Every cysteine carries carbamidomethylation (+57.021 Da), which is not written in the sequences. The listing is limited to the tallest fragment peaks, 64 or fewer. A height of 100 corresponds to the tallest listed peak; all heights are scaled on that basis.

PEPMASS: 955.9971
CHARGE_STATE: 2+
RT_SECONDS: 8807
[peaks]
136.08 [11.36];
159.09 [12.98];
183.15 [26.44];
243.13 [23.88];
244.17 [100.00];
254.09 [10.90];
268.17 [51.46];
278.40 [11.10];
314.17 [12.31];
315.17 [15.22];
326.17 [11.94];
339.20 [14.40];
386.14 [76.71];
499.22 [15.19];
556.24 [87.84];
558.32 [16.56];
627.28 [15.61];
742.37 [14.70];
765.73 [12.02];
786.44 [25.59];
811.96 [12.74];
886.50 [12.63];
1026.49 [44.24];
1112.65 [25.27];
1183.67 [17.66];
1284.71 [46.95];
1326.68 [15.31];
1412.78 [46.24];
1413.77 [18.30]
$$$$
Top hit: [Acetyl]-MDPLGATANLVDINSLPK, probability 0.99
Formula: C83H139N21O28S | Error: -1.2 ppm | Share of listed intensity explained: 72% | Observed mass: 1909.980 Da | Stretches of unproven order: M1-D2, A8-L10, D12-I13, N14-L16, P17-K18
Peak labels: [(244.17, "y2"), (268.17, "internal PLG"), (326.17, "internal DPL"), (339.20, "internal PLGA"), (386.14, "b3"), (499.22, "b4"), (556.24, "b5"), (558.32, "y5"), (627.28, "b6"), (786.44, "y7"), (811.96, "y16++"), (1026.49, "b10"), (1183.67, "y11"), (1284.71, "y12"), (1412.78, "y14")]

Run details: Species of origin: Nematostella vectensis. enzyme=trypsin. Data were collected with HCD fragmentation on Q Exactive.